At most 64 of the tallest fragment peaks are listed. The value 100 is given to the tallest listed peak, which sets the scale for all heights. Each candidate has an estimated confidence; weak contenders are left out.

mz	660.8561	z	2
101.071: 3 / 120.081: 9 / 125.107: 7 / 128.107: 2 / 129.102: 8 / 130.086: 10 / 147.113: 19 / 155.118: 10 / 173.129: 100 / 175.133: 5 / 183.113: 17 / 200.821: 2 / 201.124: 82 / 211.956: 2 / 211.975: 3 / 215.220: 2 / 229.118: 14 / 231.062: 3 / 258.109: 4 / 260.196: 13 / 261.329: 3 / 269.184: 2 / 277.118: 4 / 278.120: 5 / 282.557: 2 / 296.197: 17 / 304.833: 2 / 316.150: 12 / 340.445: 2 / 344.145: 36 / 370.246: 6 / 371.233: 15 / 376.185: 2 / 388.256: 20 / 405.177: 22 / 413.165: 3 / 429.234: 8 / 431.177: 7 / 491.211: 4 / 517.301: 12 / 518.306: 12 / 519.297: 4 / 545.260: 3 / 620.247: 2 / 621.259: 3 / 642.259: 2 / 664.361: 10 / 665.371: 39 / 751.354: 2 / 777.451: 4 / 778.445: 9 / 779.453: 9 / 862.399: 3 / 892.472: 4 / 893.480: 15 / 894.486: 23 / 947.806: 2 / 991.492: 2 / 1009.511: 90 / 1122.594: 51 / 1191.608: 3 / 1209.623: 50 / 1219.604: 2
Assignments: 173.129 [a2]; 201.124 [b2]; 344.145 [int(LDD)]; 405.177 [int(FEQ)]; 388.256 [y3]; 147.113 [y1]; 296.197 [b3-H2O]; 183.113 [b2-H2O]; 371.233 [y3-NH3]; 229.118 [int(LD)]; 260.196 [y2]; 316.150 [int(SLD)]; 517.301 [y4]; 664.361 [y5]; 130.086 [y1-NH3]; 120.081 [imm(F)]; 429.234 [b4]; 129.102 [y1-H2O]; 431.177 [int(SLDD)]; 370.246 [y3-H2O]; 777.451 [y6]; 277.118 [int(FE)]; 258.109 [int(EQ)]; 491.211 [int(DDLF)]; 892.472 [y7]; 101.071 [imm(Q)]; 231.062 [int(DD)]; 376.185 [int(DLF)]
Candidates, best first:
1) LSLDDLFEQIK [confident, 99%]
Modifications: none
Elemental formula: C60H97N13O20
Precursor error: +0.3 ppm
Bond coverage: 8 of 10
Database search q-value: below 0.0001
Source protein: Translation initiation factor IF-2 (infB, P17889)
Residues: 500-510
Protein's organism: Bacillus subtilis
Neutral mass: 1319.698 Da

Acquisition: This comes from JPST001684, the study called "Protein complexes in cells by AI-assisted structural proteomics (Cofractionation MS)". Sample source (organism): Bacillus subtilis subsp. subtilis str. 168. Recorded for this sample: strain: 168. Cleavage enzyme: trypsin. Measurements were performed with Q Exactive as the instrument.